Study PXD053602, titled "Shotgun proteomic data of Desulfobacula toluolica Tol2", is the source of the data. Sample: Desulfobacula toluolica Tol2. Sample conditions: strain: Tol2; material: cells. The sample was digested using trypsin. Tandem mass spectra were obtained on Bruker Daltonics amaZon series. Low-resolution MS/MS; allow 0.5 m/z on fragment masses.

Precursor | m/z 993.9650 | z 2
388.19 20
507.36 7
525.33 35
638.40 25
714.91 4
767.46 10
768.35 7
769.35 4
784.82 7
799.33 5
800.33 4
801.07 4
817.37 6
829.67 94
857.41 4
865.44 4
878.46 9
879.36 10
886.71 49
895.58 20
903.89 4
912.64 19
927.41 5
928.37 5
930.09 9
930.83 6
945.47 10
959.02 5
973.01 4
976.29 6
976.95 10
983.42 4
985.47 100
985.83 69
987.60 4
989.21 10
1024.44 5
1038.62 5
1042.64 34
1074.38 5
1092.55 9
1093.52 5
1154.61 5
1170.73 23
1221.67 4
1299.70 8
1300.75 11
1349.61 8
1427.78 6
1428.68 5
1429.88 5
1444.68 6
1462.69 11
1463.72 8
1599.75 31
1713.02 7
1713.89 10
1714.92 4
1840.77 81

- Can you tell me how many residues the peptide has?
  It contains 16 residues.

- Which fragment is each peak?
  - y3+, 388.19
- y4-H2O+, 507.36
- y4+, 525.33
- y5+, 638.40
- y6+, 767.46
- b7-H2O+, 799.33
- b7+, 817.37
- y13++, 829.67
- y7-NH3+, 878.46
- y14++, 886.71
- y7+, 895.58
- b8-H2O+, 927.41
- b8-NH3+, 928.37
- b8+, 945.47
- parent-H2O++, 985.47
- parent-NH3++, 985.83
- y8+, 1042.64
- b9-H2O+, 1074.38
- b9+, 1092.55
- b9+ M+1, 1093.52
- y9+, 1170.73
- y10+, 1299.70
- b11+, 1349.61
- y11+, 1427.78
- y11+ M+1, 1428.68
- b12-H2O+, 1444.68
- b12+, 1462.69
- b12+ M+1, 1463.72
- b13+, 1599.75
- b14+, 1713.02
- b14+ M+1, 1713.89
- b15+, 1840.77

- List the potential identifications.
  1. LTDTEQEQFQELHLQK	0.99

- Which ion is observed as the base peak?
  At m/z 985.47: parent-H2O++, corresponding to the whole peptide after loss of water.

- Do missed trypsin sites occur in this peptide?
  Count: 0.

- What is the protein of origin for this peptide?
  FwdE2: formlmethanofuran dehydrogenase, subunit E (fwdE2, K0NCV6), residues 125 to 140.

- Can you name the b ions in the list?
  b7, b8, b9, b11, b12, b13, b14 and b15.